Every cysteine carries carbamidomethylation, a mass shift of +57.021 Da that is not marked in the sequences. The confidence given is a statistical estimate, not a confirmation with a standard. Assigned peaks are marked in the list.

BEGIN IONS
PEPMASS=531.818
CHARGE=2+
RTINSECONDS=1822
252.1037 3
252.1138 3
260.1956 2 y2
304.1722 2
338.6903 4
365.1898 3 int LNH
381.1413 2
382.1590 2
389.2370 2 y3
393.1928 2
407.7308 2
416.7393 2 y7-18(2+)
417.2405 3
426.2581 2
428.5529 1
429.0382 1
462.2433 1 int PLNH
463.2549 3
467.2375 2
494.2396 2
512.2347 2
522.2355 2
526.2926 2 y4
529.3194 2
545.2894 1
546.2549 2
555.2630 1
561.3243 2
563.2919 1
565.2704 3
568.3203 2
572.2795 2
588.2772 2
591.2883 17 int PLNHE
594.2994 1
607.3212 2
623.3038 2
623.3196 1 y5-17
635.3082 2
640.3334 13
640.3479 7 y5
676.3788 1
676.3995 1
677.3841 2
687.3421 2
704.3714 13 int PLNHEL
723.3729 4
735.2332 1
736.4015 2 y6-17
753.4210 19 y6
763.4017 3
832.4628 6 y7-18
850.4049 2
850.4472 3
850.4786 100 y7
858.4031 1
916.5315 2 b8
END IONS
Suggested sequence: LVPLNHELK, 99%
Modified residues: none | Chemical formula: C49H83N13O13 | Intensity explained: 65% | Bonds covered: 7 of 8 | Neutral mass: 1061.621 Da | Order taken from the database: L1-V2

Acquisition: The sample was sourced from Flavobacterium johnsoniae. The sample: medium: CYE medium. enzyme=trypsin. Source instrument: timsTOF Pro.